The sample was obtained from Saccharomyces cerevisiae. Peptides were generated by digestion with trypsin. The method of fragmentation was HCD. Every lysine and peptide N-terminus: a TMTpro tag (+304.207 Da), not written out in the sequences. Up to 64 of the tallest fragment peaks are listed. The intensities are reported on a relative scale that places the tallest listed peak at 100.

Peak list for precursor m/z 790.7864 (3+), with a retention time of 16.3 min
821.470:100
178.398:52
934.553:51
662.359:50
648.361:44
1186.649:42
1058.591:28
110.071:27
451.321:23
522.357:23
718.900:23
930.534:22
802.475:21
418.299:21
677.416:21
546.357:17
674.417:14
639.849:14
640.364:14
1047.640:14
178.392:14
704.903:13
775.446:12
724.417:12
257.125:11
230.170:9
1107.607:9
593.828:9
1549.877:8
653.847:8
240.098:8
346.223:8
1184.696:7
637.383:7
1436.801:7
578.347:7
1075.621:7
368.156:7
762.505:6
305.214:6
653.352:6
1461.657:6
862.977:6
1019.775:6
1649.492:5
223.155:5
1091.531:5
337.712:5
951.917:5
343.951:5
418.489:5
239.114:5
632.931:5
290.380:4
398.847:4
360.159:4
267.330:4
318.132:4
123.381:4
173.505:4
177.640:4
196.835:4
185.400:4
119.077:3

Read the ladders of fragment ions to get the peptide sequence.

The 3+ precursor at m/z 790.7864 corresponds to a neutral mass of 2369.337 Da.

Starting from water plus a proton (19.018), the y series reads from the C-terminus:
y1 451.321: +432.303 = K(+304.21)
y2 522.357: +71.036 = A
y3 637.383: +115.026 = D
y4 724.417: +87.034 = S
y5 821.470: +97.053 = P
y6 934.553: +113.083 = L/I
y7 1047.640: +113.087 = L/I
y8 1184.696: +137.056 = H
The gap from the last y ion to the whole peptide (MH+) is 1185.65, which corresponds to a gap of unknown composition

b series, read from the N-terminus, beginning at a proton (1.007):
b1 418.299: +417.292 = L/I with the terminal +304.21
b2 546.357: +128.058 = Q
b3 674.417: +128.060 = Q
b4 802.475: +128.058 = Q
b5 930.534: +128.059 = Q
b6 1058.591: +128.057 = Q
b7 1186.649: +128.058 = Q
b9 1436.801: +250.152 = a gap consistent with H + L/I
b10 1549.877: +113.076 = L/I

Sequence matched: IQQQQQQHILPSDAK (theoretical mass 2369.331 Da). Telling L from I takes more than these masses.

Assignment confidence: almost certain, 99%
Peak annotations:
y5 821.470
y6 934.553
b8++ 662.359
b7 1186.649
b6 1058.591
imm. H 110.071
y1 451.321
y2 522.357
b9++ 718.900
b5 930.534
b4 802.475
b1 418.299
b2 546.357
b3 674.417
y7 1047.640
b10++ 775.446
y4 724.417
QQ internal 257.125
b10 1549.877
b8-NH3++ 653.847
y8 1184.696
y3 637.383
b9 1436.801
cleaved tag 305.214
b8-H2O++ 653.352